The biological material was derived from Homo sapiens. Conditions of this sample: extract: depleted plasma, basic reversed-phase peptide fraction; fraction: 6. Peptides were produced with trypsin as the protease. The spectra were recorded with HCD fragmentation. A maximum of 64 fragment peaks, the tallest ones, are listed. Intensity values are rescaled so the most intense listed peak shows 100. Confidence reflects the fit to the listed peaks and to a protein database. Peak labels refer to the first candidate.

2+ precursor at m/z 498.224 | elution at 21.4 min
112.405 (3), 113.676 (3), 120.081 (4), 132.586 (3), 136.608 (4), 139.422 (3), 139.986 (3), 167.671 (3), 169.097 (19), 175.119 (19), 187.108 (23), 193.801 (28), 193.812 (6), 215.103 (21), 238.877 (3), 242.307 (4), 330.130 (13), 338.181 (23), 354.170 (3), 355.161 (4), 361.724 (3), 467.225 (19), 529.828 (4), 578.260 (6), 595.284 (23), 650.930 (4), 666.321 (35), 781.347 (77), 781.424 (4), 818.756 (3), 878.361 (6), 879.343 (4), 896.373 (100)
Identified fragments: y7 at 896.373, y6 at 781.347, y5 at 666.321, y2 at 338.181, y4 at 595.284, a2 at 187.108, b2 at 215.103, y1 at 175.119, y3 at 467.225, b3 at 330.130, y7-H2O at 878.361, y4-NH3 at 578.260, y7-NH3 at 879.343
First choice: VN[+0.9840]DAQEYR
Confidence in the match: almost certain
Other possibilities: none close
Calculated mass: 994.4356 Da
Intensity explained: 77%
Source protein: Fetuin-B (FETUB, Q9UGM5)
Location: 67-74
Taxon: Homo sapiens
Measured neutral mass: 994.433 Da
Order not shown by the fragments: none